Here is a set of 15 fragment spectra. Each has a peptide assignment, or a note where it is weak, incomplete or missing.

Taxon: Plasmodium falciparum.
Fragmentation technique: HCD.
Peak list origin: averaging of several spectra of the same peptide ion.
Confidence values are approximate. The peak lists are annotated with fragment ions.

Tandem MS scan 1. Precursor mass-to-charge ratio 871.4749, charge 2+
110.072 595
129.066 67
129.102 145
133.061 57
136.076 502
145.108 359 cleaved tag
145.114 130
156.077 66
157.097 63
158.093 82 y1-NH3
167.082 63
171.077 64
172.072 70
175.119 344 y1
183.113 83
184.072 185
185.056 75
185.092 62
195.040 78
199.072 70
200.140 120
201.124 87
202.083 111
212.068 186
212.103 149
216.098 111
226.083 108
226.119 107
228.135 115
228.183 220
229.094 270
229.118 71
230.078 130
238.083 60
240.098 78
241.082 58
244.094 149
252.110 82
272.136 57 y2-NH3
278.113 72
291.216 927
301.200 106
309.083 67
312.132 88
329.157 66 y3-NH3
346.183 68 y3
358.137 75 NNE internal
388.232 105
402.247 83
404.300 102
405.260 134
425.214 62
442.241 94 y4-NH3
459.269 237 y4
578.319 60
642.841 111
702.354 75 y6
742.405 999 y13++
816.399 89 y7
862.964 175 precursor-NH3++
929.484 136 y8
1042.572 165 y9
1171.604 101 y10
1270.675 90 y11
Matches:
1. [iTRAQ4plex]-NGRVEILNNELGNR (confidence 0.99)
Modified residues: an iTRAQ 4-plex tag on the N-terminus; Bond coverage: 10 of 13; Residues whose order the peaks leave open: G2-R3, N9-E10, G12-N13

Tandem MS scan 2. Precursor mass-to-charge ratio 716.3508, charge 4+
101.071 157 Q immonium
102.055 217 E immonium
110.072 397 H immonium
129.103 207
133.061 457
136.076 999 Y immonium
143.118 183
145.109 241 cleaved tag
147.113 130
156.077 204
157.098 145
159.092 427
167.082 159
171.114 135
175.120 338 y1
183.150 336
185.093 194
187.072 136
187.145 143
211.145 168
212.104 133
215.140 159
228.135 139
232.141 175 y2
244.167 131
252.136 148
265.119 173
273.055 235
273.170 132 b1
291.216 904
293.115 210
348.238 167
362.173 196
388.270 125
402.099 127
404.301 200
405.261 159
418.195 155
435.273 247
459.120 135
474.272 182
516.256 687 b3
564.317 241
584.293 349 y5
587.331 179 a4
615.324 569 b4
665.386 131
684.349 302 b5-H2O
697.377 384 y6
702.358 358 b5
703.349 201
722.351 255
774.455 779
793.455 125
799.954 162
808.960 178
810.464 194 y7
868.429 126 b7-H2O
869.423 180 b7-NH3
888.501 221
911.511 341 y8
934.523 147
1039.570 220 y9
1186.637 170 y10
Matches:
1. [iTRAQ4plex]-QENVSPSFSTYEYFQTLINTHGR (confidence 0.99)
Modified residues: an iTRAQ 4-plex tag on the N-terminus; Bond coverage: 12 of 22; Residues whose order the peaks leave open: E2-N3, P6-Y13, N19-H21

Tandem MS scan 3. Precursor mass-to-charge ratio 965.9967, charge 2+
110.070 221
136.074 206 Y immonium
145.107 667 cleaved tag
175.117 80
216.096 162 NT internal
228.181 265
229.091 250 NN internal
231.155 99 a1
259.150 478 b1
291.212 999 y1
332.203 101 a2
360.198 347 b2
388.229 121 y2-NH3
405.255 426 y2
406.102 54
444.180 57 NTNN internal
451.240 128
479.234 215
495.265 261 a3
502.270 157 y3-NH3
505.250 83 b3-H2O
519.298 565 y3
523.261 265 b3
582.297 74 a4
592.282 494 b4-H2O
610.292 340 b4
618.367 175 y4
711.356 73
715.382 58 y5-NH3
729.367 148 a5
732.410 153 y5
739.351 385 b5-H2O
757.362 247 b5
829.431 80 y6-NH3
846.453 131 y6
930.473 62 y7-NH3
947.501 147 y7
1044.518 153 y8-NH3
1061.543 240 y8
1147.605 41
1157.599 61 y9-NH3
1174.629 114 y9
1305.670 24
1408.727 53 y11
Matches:
1. [iTRAQ4plex]-NTYSFINTNNVNNK[iTRAQ4plex] (confidence 0.99)
Modified residues: an iTRAQ 4-plex tag on the N-terminus and an iTRAQ 4-plex tag on K14; Bond coverage: 13 of 13; Residues whose order the peaks leave open: none

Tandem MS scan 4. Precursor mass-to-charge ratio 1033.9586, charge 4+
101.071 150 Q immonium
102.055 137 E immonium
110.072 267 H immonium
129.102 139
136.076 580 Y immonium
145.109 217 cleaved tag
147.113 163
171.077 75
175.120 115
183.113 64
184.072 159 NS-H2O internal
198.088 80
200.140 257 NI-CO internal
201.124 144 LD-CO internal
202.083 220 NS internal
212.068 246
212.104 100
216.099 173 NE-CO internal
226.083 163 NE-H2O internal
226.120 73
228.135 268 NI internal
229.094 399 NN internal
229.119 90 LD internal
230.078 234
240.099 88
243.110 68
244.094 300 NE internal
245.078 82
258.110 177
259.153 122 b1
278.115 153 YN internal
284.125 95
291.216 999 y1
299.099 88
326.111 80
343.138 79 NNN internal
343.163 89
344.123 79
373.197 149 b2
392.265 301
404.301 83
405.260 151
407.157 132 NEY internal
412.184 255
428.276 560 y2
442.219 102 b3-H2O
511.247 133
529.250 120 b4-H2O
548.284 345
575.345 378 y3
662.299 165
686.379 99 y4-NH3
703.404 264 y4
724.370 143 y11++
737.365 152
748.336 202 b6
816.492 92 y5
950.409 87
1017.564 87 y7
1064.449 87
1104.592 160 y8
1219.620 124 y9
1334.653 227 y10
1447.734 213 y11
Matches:
1. [iTRAQ4plex]-NNSSNSSNNNNNNSNNSMNEYNILDDSSNIQFHK[iTRAQ4plex] (confidence 0.90)
Modified residues: an iTRAQ 4-plex tag on the N-terminus and an iTRAQ 4-plex tag on K34; Bond coverage: 13 of 33; Residues whose order the peaks leave open: S3-S6, S7-I23, S28-N29

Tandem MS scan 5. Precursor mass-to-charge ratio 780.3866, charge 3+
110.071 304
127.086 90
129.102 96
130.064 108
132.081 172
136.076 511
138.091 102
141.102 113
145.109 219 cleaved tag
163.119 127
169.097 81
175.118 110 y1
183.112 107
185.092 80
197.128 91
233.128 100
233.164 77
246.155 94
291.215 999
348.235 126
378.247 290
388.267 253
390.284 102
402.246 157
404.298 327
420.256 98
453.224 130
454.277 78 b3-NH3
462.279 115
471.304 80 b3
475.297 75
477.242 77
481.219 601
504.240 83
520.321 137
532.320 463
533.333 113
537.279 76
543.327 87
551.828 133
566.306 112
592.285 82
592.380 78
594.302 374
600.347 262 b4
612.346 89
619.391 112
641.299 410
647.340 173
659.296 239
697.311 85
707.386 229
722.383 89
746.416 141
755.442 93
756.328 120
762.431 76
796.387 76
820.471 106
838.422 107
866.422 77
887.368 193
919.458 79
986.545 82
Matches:
1. [iTRAQ4plex]-NIVEINSINVDSVC[Carbamidomethyl]STMGSR (confidence 0.60)

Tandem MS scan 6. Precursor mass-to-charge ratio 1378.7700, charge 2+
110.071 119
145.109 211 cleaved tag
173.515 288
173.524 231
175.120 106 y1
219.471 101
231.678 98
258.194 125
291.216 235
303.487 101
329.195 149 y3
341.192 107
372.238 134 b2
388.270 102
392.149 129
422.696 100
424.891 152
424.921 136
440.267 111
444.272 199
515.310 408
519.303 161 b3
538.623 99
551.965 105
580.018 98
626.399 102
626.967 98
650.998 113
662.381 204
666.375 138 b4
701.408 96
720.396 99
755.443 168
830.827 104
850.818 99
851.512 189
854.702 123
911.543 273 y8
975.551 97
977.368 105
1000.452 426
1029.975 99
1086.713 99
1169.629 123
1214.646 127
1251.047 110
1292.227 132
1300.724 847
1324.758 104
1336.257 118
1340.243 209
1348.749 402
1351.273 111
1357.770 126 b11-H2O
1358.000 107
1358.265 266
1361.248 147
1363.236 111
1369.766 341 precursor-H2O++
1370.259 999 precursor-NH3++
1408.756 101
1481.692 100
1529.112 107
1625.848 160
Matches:
1. [iTRAQ4plex]-NLFFIGATNRPELLDEALLRPGR (confidence 0.90)
Modified residues: an iTRAQ 4-plex tag on the N-terminus; Bond coverage: 6 of 22; Residues whose order the peaks leave open: N1-L2, I5-D15, E16-R20, P21-G22

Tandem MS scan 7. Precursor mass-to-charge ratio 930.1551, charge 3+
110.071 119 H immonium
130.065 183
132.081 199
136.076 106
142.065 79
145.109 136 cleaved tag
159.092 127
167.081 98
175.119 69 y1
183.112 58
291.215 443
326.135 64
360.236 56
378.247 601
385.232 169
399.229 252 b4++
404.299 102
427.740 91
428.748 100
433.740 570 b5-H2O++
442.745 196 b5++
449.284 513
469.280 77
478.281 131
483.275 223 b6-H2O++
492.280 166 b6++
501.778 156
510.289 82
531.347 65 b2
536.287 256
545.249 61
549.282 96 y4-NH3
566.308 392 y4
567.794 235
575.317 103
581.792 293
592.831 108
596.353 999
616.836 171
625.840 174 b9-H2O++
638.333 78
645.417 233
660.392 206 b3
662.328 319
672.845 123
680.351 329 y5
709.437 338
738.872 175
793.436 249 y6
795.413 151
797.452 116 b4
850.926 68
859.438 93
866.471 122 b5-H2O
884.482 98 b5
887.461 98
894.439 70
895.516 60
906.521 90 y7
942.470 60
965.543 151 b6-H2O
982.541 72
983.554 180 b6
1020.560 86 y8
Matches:
1. [iTRAQ4plex]-NK[iTRAQ4plex]EHSVPSTIEEENLINPFFR (confidence 0.99)
Modified residues: an iTRAQ 4-plex tag on the N-terminus and an iTRAQ 4-plex tag on K2; Bond coverage: 11 of 20; Residues whose order the peaks leave open: N1-K2, P7-E13, P18-F20

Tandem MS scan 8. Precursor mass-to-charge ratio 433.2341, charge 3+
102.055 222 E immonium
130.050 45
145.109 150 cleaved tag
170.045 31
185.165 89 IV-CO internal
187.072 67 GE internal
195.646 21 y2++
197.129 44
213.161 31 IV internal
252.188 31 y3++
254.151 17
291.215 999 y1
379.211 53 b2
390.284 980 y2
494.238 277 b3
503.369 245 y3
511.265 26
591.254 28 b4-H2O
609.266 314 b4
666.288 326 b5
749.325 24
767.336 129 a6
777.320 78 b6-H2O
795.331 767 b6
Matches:
1. [iTRAQ4plex]-SFDDGEIVK[iTRAQ4plex] (confidence 0.99)
Modified residues: an iTRAQ 4-plex tag on the N-terminus and an iTRAQ 4-plex tag on K9; Bond coverage: 7 of 8; Residues whose order the peaks leave open: S1-F2

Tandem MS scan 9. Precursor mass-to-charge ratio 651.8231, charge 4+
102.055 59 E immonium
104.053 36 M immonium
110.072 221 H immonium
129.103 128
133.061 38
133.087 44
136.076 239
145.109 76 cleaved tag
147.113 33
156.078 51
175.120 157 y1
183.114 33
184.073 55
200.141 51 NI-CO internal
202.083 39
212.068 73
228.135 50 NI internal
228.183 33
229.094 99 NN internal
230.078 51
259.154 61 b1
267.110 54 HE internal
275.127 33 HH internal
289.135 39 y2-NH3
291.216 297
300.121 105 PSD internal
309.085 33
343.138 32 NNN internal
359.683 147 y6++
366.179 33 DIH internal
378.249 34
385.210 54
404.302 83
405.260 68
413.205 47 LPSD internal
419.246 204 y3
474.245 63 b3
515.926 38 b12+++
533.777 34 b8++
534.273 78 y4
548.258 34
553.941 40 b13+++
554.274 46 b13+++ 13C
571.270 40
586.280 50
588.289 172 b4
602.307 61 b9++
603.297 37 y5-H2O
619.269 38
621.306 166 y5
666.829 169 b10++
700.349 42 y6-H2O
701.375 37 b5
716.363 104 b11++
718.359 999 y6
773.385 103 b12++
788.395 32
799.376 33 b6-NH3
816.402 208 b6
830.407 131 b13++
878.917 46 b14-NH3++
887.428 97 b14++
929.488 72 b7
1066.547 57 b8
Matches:
1. [iTRAQ4plex]-NTNNIDIHHEVNNNLPSDIMR (confidence 0.99)
Modified residues: an iTRAQ 4-plex tag on the N-terminus; Bond coverage: 18 of 20; Residues whose order the peaks leave open: T2-N3, I19-M20

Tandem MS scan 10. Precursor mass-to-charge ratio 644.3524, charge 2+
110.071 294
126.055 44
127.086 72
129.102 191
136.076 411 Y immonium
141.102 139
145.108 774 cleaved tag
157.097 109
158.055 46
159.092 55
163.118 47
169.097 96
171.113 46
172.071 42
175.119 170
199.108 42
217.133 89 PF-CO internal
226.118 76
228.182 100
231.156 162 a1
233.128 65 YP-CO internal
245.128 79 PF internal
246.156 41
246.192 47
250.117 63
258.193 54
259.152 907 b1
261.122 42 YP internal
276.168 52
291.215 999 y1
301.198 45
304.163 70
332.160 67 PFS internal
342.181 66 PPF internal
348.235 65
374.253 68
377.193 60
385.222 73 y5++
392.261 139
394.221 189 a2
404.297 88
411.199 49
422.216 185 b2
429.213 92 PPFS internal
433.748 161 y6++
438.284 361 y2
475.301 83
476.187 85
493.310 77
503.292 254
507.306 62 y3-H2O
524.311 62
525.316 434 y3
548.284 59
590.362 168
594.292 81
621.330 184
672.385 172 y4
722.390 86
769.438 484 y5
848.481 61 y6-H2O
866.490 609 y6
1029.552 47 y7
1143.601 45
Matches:
1. [iTRAQ4plex]-NYPPFSFK[iTRAQ4plex] (confidence 0.99)
Modified residues: an iTRAQ 4-plex tag on the N-terminus and an iTRAQ 4-plex tag on K8; Bond coverage: 7 of 7; Residues whose order the peaks leave open: none

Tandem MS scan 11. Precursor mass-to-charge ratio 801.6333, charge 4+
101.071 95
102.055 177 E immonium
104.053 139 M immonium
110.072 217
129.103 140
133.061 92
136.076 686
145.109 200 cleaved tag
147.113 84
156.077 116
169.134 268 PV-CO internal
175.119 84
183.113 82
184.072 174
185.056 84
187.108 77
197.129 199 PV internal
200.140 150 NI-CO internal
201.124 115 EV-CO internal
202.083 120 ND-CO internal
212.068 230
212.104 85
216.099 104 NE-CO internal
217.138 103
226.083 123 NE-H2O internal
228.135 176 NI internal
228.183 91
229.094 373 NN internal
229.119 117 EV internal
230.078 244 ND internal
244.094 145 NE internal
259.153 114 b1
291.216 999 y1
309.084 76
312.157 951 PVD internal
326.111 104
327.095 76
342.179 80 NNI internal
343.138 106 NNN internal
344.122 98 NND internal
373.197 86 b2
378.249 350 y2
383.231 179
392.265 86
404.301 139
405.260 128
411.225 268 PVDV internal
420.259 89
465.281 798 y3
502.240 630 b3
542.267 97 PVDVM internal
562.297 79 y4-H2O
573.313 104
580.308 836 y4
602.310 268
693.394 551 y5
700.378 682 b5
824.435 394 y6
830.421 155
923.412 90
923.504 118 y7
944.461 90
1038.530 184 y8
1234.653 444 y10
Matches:
1. [iTRAQ4plex]-NNEVVENNNNDNNNNIPVDVMIDSSK[iTRAQ4plex] (confidence 0.99)
Modified residues: an iTRAQ 4-plex tag on the N-terminus and an iTRAQ 4-plex tag on K26; Bond coverage: 13 of 25; Residues whose order the peaks leave open: E6-I16, P17-V18

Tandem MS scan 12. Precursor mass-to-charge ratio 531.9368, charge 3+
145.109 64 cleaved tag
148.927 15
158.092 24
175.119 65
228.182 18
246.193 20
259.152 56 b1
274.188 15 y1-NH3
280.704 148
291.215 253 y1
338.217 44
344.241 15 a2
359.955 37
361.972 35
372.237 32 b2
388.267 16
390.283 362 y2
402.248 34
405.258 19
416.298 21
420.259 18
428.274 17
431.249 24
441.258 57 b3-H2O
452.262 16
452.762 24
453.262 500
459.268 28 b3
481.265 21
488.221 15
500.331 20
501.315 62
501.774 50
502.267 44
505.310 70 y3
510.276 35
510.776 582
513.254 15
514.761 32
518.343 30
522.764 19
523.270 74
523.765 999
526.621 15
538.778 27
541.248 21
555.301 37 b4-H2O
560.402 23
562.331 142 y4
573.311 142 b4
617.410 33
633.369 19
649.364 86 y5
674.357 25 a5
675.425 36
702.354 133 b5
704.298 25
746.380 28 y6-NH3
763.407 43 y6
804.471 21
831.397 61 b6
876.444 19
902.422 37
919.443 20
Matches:
1. [iTRAQ4plex]-NISNEENSGDVK[iTRAQ4plex] (confidence 0.99)
Modified residues: an iTRAQ 4-plex tag on the N-terminus and an iTRAQ 4-plex tag on K12; Bond coverage: 11 of 11; Residues whose order the peaks leave open: none

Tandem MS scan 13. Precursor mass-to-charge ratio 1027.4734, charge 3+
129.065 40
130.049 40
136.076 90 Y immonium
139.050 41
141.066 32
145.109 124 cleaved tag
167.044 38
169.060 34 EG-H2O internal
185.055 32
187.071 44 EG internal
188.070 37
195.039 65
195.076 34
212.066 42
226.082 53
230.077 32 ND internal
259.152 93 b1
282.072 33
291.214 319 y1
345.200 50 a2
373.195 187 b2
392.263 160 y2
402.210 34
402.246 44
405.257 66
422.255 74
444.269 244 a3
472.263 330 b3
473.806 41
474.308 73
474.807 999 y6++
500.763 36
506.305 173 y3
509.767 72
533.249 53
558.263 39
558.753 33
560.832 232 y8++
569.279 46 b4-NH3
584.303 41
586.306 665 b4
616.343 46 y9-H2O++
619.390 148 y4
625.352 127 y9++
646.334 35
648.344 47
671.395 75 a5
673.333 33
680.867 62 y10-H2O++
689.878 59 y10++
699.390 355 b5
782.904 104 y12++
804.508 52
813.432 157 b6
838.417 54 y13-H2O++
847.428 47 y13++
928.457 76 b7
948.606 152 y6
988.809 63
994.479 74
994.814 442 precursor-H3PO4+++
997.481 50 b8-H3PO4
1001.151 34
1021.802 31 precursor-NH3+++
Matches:
1. [iTRAQ4plex]-NNVNINDS[Phospho]YEEGEEEGDGK[iTRAQ4plex]LNTK[iTRAQ4plex] (confidence 0.90)
2. [iTRAQ4plex]-NNVNINDSY[Phospho]EEGEEEGDGK[iTRAQ4plex]LNTK[iTRAQ4plex] (confidence 0.10)
The peaks do not settle the modification site.
Modified residues: an iTRAQ 4-plex tag on the N-terminus, phosphorylation on S8, an iTRAQ 4-plex tag on K19 and an iTRAQ 4-plex tag on K23; Bond coverage: 17 of 22; Protein's organism: Plasmodium falciparum; Residues whose order the peaks leave open: S8-E10, G12-E13, G16-D17, G18-K19

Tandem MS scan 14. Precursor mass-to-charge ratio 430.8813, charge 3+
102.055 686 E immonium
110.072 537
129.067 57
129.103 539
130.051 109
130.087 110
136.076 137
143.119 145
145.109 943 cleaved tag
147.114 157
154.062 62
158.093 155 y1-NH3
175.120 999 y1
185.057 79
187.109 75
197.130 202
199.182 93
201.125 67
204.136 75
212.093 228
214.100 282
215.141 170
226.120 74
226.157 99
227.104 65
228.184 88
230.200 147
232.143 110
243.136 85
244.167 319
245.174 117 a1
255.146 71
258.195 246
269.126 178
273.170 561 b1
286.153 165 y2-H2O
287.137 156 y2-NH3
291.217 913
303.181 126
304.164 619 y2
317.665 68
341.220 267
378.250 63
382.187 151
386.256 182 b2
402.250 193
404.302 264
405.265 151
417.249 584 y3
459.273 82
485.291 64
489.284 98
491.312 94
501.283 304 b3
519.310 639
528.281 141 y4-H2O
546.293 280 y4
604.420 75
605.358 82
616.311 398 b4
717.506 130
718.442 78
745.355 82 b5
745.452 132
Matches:
1. [iTRAQ4plex]-QLDDEEIER (confidence 0.99)
Modified residues: an iTRAQ 4-plex tag on the N-terminus; Bond coverage: 8 of 8; Protein's organism: Plasmodium falciparum; Residues whose order the peaks leave open: none

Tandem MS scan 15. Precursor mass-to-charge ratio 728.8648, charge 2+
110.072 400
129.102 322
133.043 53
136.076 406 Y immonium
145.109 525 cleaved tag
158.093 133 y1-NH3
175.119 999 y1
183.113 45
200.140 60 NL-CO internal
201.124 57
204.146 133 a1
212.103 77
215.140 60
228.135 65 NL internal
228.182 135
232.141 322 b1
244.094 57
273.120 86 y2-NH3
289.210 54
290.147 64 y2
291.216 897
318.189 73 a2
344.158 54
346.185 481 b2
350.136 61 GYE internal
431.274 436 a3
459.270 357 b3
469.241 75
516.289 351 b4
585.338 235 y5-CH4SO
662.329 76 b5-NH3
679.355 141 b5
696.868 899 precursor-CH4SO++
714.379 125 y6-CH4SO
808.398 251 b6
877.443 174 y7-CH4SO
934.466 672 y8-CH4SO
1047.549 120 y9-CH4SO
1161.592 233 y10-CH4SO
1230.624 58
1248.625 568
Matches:
1. [iTRAQ4plex]-SNLGYEVM[Oxidation]LDR (confidence 0.99)
Modified residues: an iTRAQ 4-plex tag on the N-terminus and oxidation on M8; Bond coverage: 8 of 10; Protein's organism: Plasmodium falciparum; Residues whose order the peaks leave open: V7-L9